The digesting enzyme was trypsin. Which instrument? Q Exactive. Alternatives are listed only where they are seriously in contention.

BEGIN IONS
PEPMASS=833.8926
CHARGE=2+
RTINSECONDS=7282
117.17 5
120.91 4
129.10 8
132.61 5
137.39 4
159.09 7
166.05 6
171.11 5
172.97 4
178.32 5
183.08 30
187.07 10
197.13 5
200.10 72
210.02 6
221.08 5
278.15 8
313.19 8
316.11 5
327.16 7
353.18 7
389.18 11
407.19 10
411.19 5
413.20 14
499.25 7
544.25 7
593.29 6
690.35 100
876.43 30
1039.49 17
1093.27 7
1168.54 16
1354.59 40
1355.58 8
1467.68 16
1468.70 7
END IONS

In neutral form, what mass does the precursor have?
1665.771 Da, which is the difference m/z − 1.00728 multiplied by 2.

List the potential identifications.
AQLGEEYWPSVEMK (99%)

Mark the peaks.
y6 at 690.35; b2 at 200.10; y11 at 1354.59; b2-NH3 at 183.08; y7 at 876.43; y8 at 1039.49; y12 at 1467.68; y9 at 1168.54; PSVE internal at 413.20; y3-H2O at 389.18; GE internal at 187.07; y3 at 407.19; b3 at 313.19; y1-H2O at 129.10; y2 at 278.15; b5 at 499.25; PSVEM internal at 544.25; Imm-W at 159.09; b4-NH3 at 353.18; y5 at 593.29; LG internal at 171.11; GEE internal at 316.11

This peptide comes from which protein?
Uncharacterized protein (ECC02_003637, A0A7J6YBB4, Trypanosoma cruzi), residues 777 to 790; number of other genes with the same peptide: 2.

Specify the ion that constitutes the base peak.
The peak at m/z 690.35 is y6: the last 6 residues (PSVEMK), charge 1+.

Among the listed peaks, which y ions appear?
y2, y3, y5, y6, y7, y8, y9, y11 and y12.